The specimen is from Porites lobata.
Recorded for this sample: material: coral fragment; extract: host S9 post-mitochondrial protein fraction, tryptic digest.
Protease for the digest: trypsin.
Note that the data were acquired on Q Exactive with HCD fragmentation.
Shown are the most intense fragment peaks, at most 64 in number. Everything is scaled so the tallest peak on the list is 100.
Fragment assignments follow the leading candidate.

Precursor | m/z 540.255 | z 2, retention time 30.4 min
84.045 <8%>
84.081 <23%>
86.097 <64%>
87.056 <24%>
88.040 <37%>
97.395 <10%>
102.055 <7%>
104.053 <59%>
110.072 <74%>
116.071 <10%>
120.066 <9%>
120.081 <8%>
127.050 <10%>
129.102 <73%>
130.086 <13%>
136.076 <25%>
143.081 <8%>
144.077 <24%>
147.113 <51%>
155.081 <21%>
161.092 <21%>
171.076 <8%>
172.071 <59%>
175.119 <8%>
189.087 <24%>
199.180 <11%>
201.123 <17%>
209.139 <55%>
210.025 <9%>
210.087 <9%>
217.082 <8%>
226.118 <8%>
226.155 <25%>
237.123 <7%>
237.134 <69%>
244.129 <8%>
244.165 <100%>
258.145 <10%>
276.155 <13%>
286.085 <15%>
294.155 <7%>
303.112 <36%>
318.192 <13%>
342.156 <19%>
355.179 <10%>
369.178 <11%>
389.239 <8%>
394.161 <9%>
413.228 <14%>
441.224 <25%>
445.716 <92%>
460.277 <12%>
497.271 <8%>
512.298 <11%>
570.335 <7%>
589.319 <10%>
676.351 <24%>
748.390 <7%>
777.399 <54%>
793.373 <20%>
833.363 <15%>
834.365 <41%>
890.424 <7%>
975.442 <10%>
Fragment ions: -
Match: unknown